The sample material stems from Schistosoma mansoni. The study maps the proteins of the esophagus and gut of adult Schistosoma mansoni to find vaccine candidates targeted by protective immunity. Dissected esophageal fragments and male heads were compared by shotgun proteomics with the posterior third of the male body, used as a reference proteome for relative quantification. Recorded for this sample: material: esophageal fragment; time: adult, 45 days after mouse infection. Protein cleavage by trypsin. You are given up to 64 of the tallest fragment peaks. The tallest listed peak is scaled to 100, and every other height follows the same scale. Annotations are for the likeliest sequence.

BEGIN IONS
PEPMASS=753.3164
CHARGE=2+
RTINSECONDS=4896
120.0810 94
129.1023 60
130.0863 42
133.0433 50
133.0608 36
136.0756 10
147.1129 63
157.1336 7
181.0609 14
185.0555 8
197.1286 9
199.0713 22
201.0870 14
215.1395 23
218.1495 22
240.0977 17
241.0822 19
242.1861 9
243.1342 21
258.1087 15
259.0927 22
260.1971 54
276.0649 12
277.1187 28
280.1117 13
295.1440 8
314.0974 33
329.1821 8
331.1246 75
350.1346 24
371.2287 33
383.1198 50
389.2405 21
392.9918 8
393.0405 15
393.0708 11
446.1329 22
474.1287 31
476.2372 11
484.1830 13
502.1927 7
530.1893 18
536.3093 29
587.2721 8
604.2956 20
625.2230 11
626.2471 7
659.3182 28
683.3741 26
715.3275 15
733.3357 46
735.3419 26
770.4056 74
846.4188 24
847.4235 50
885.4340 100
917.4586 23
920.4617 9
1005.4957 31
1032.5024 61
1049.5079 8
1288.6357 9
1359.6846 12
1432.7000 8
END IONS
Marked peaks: y1 147.1129; y2 260.1971; y3 389.2405; y4 536.3093; y5 683.3741; y6 770.4056; y7 885.4340; y8 1032.5024; b2 199.0713; b3 314.0974; b4 474.1287; y1-H2O 129.1023; y1-NH3 130.0863; y2-H2O 242.1861; y3-H2O 371.2287; b2-H2O 181.0609; a4 446.1329; internal EL-CO 215.1395; internal EL 243.1342; internal DC[Carbamidomethyl] 276.0649; internal FE 277.1187; internal FF 295.1440; internal FDS 350.1346; imm. F 120.0810; imm. C(cam) 133.0433
Shortlist:
1) [Gln->pyro-Glu]-QSDC[Carbamidomethyl]FDSFFELK (near certain)
Mods: cyclisation to pyroglutamate on the N-terminus and carbamidomethylation on C4
Calculated monoisotopic mass: 1504.6180 Da
Precursor mass error: +0.1 ppm
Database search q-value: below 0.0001
From protein: Glycogen debranching enzyme (A0A3Q0KC14)
Precursor neutral mass: 1504.618 Da
Residues the ladder does not order: Q1-S2